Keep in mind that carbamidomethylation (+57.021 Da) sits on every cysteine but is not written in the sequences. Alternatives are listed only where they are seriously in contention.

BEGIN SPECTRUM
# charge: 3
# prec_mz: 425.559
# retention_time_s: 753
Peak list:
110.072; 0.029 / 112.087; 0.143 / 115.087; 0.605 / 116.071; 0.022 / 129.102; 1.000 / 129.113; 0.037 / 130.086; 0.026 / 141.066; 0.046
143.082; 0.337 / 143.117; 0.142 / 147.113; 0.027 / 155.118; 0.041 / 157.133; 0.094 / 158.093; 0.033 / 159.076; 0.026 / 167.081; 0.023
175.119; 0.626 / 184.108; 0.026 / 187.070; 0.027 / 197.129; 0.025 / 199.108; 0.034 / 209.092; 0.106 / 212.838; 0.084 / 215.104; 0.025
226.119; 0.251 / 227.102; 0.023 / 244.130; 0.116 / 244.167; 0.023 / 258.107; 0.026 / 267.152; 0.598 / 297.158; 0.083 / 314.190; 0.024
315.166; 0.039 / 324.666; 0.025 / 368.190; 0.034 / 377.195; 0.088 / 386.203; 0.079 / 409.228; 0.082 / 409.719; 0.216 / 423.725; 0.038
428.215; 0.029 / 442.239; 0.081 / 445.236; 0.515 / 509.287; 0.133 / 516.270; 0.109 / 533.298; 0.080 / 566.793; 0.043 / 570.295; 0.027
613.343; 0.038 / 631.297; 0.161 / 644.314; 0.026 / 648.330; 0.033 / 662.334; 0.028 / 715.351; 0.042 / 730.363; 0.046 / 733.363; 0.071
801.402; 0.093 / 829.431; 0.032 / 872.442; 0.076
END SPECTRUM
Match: AADKAAVDAMRR [near certain]
Modified residues: none; Molecular formula: C51H91N19O17S; Monoisotopic mass: 1273.6561 Da; Intensity explained: 62%; Protein: Fructose-1,6-bisphosphatase (SAMN04488557_1551, A0A1I7NCB8); Protein positions: 45-56
Fragment ions:
Imm-R-NH3	112.087
a2	115.087
Imm-R	129.113
b2	143.082
y1-NH3	158.093
int(AD-CO)	159.076
y1	175.119
int(AD)	187.070
int(VD)	215.104
int(DK)	244.130
b3	258.107
y4^2+	267.152
y2-NH3	314.190
int(ADK)	315.166
y5^2+	324.666
b4-H2O	368.190
b4	386.203
y7^2+	409.719
y8^2+	445.236
y9^2+	509.287
y4-NH3	516.270
y4	533.298
y10^2+	566.793
y5-NH3	631.297
y5	648.330
y6-NH3	730.363
y7-NH3	801.402
y8-NH3	872.442

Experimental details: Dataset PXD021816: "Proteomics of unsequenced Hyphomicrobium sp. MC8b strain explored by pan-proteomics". The sample under study is from Hyphomicrobium sp. MC8b. Sample details: strain: MC8b; material: cells; medium: mineral minimal medium; time: exponential phase; genome: PRJEB40967. The proteins were cleaved with trypsin. These spectra were measured on Q Exactive HF.